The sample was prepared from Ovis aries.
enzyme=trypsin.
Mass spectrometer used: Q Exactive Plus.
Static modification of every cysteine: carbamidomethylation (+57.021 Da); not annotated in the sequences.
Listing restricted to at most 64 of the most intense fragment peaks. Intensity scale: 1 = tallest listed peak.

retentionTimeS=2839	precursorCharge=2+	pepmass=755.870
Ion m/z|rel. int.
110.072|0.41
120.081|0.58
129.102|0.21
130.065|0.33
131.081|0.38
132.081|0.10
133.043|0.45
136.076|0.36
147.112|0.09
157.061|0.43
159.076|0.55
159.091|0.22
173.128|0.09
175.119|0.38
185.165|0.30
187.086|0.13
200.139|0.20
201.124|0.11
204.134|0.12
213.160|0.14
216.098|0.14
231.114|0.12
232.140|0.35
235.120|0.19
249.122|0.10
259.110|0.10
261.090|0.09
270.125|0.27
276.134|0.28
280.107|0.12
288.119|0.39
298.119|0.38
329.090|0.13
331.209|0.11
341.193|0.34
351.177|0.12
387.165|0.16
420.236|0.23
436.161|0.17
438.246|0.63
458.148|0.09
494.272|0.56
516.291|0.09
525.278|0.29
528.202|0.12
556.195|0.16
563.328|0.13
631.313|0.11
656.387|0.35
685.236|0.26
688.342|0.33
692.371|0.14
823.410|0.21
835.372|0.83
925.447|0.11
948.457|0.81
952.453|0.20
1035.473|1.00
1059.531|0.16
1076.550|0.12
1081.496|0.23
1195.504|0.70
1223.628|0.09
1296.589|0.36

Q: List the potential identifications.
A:
- SAEFQLFYSPHGK (confidence 99%)

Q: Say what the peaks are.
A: y(1) at 147.112; y(2) at 204.134; y(3) at 341.193; y(4) at 438.246; y(5) at 525.278; y(6) at 688.342; y(9) at 1076.550; y(10) at 1223.628; b(2) at 159.076; b(3) at 288.119; y(1)-H2O at 129.102; y(4)-H2O at 420.236; y(9)-NH3 at 1059.531; a(2) at 131.081; immonium H at 110.072; immonium F at 120.081; immonium Y at 136.076

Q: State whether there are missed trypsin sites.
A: It has none.

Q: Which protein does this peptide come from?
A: Signal recognition particle receptor subunit beta (JEQ12_001804, A0A836AQP3), residues 298 to 310; the same sequence is also encoded elsewhere (other genes: 1).

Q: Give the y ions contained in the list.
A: y1, y2, y3, y4, y5, y6, y9 and y10.

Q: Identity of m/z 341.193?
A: The signal at m/z 341.193 corresponds to y(3), namely the last 3 residues (HGK), charge 1+.